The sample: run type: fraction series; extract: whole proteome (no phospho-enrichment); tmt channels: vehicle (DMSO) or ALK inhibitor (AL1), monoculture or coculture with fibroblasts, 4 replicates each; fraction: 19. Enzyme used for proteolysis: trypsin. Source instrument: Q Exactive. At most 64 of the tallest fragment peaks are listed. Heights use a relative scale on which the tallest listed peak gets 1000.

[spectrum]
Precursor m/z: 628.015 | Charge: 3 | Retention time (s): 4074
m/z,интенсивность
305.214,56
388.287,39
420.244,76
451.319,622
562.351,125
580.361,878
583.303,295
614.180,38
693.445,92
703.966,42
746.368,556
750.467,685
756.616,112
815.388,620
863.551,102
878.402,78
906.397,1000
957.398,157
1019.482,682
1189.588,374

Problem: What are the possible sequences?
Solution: [TMTpro]-DYYC[Carbamidomethyl]ILGIEK[TMTpro] (confidence 0.99)

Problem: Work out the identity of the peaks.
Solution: 305.214 (whole tag) | 420.244 (b1) | 451.319 (y1) | 562.351 (y2-H2O) | 580.361 (y2) | 583.303 (b2) | 693.445 (y3) | 746.368 (b3) | 750.467 (y4) | 863.551 (y5) | 878.402 (a4) | 906.397 (b4) | 1019.482 (b5) | 1189.588 (b7)

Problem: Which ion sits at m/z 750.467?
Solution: m/z 750.467 is assigned as y4, that is, the last 4 residues (GIEK), charge 1+.

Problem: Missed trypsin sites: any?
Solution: None were missed.

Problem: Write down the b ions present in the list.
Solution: b1, b2, b3, b4, b5 and b7.

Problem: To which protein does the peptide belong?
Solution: DnaJ homolog subfamily B member 4 (DNAJB4, Q9UDY4), residues 4 to 13.